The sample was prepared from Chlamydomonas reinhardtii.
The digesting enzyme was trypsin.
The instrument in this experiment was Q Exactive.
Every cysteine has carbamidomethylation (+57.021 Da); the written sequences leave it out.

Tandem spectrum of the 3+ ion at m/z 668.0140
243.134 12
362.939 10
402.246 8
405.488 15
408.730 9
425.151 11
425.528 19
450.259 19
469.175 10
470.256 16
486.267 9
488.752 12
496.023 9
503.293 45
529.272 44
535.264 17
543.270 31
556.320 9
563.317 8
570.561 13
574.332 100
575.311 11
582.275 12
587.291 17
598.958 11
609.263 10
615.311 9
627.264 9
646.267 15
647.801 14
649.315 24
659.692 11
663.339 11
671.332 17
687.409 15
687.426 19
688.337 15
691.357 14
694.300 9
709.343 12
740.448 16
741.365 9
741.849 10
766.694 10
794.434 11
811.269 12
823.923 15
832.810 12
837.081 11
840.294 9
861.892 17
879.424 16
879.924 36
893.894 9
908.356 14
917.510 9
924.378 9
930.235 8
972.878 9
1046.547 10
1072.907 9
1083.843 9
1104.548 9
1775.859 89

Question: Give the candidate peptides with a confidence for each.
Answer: LLENGDKWETEIATNLR, probability 99%

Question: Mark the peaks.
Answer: 243.134 is int LE, 402.246 is y(3), 408.730 is y(7)++, 450.259 is y(8)-H2O++, 470.256 is b(4), 486.267 is y(4)-NH3, 503.293 is y(4), 543.270 is b(9)++, 556.320 is y(5)-H2O, 574.332 is y(5), 649.315 is b(11)-H2O++, 687.409 is y(6), 741.365 is b(13)-H2O++, 741.849 is b(13)-NH3++, 823.923 is y(14)++, 879.424 is y(15)-H2O++, 879.924 is y(15)-NH3++, 917.510 is y(8), 1046.547 is y(9), 1775.859 is y(15)

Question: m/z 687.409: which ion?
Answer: The annotation at m/z 687.409 is y(6), which stands for the last 6 residues (IATNLR), charge 1+.